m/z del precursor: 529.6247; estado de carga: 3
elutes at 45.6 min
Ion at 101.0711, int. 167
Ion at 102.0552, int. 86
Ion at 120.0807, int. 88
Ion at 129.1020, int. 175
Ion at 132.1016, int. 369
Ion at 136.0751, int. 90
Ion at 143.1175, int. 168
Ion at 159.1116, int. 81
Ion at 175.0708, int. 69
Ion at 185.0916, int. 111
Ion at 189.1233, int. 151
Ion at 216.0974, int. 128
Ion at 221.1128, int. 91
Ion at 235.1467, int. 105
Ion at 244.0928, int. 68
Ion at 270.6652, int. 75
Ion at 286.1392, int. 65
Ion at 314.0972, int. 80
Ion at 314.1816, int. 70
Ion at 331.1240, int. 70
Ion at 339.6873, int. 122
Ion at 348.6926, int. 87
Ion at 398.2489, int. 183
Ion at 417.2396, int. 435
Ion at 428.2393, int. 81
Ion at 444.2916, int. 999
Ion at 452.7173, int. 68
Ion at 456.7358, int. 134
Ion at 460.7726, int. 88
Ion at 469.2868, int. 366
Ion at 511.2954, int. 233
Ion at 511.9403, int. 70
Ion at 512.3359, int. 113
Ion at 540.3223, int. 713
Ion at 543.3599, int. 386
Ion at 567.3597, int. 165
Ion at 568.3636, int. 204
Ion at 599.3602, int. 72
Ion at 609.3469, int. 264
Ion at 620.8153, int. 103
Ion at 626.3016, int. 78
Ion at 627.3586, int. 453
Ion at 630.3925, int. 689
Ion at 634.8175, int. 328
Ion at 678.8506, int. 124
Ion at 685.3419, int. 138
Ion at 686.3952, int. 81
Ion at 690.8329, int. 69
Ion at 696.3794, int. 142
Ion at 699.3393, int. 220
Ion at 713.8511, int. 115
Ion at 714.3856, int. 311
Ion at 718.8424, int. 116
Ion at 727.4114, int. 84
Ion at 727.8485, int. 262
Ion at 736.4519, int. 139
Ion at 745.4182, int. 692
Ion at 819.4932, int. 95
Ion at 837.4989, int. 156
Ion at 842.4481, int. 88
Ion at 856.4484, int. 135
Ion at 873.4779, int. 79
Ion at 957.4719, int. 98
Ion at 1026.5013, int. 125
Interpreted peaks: 132.1016: y1+ +L | 444.2916: y4+ +GRV | 543.3599: y5+ +V | 630.3925: y6+ +S | 745.4182: y7+ +D | 873.4779: y8+ +Q | 398.2489: b3+ +RQI | 469.2868: b4+ +A | 235.1467: b4++ | 540.3223: b5+ +A | 270.6652: b5++ | 627.3586: b6+ +S | 314.1816: b6++ | 714.3856: b7+ +S | 842.4481: b8+ +Q | 957.4719: b9+ +D | 678.8506: b13++ | 727.4114: y7-H2O+ | 856.4484: y8-NH3+ | 428.2393: y8-H2O++ | 609.3469: b6-H2O+ | 696.3794: b7-H2O+ | 348.6926: b7-H2O++ | 1026.5013: b10-H2O+ | 599.3602: a6+ | 686.3952: a7+ | 175.0708: internal SS | 216.0974: internal SQ | 244.0928: internal QD | 331.1240: internal SQD | 101.0711: imm. Q
Plausible peptides:
1. RQIAASSQDSVGRVL | 99%
PTMs: none; Monoisotopic mass: 1585.8536 Da; Matched intensity: 61%; Backbone bonds with an ion: 11 of 14; Protein match: Delta-1-pyrroline-5-carboxylate synthase (ALDH18A1, P54886); Taxon: Homo sapiens

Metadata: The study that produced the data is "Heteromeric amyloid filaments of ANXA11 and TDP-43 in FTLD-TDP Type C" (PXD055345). This one is from Homo sapiens. Sample conditions: material: prefrontal cortex, sarkosyl-insoluble filament extract; clinical group: FTLD-TDP type C; extract: sarkosyl-insoluble, chymotrypsin digest; fraction: 2. The digestion used chymotrypsin. Mass spectrometer: Q Exactive Plus. Fragmentation method: HCD.